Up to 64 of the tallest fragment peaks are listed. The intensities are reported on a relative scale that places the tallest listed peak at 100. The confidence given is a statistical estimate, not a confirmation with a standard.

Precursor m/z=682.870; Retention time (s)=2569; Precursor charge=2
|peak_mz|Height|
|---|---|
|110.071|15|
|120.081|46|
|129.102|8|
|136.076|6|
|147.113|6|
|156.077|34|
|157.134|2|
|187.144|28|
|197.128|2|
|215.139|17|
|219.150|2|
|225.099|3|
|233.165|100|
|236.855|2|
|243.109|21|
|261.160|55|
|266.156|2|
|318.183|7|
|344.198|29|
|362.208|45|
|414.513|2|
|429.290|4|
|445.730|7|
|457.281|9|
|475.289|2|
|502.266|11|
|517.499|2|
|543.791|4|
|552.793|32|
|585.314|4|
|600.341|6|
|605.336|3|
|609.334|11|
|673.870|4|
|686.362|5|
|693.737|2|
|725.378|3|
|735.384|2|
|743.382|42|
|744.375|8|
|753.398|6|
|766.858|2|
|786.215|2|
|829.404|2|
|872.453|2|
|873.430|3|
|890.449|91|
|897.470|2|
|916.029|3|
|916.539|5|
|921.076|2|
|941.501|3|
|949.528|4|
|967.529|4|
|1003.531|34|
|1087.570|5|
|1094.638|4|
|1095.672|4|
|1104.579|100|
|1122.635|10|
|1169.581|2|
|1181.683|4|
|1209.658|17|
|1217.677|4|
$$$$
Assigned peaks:
- Imm-H, 110.07
- Imm-F, 120.08
- y1, 156.08
- internal-IT-CO, 187.14
- internal-IT-H2O, 197.13
- internal-IT, 215.14
- y2-H2O, 225.10
- a2, 233.17
- y2, 243.11
- b2, 261.16
- internal-IFG, 318.18
- b3-H2O, 344.20
- b3, 362.21
- y8 2+, 445.73
- b4-H2O, 457.28
- b4, 475.29
- y9 2+, 502.27
- y10-H2O 2+, 543.79
- y10 2+, 552.79
- y5, 585.31
- b11 2+, 605.34
- y11 2+, 609.33
- prec-H2O 2+, 673.87
- y6, 686.36
- y7-H2O, 725.38
- y7, 743.38
- y8-NH3, 873.43
- y8, 890.45
- y9, 1003.53
- a10, 1094.64
- y10, 1104.58
- b10, 1122.64
- b11, 1209.66
- y11, 1217.68
Likeliest peptide: FITIFGTRSVSH
ID confidence: 99%
PTMs: none | Calculated mass: 1363.7248 Da | Share of listed intensity explained: 88% | Organism: Homo sapiens | Neutral mass: 1363.725 Da

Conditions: Origin (species): Homo sapiens. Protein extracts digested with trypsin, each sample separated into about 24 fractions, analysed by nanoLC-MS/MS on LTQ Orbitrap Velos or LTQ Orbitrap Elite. Fragmentation by HCD.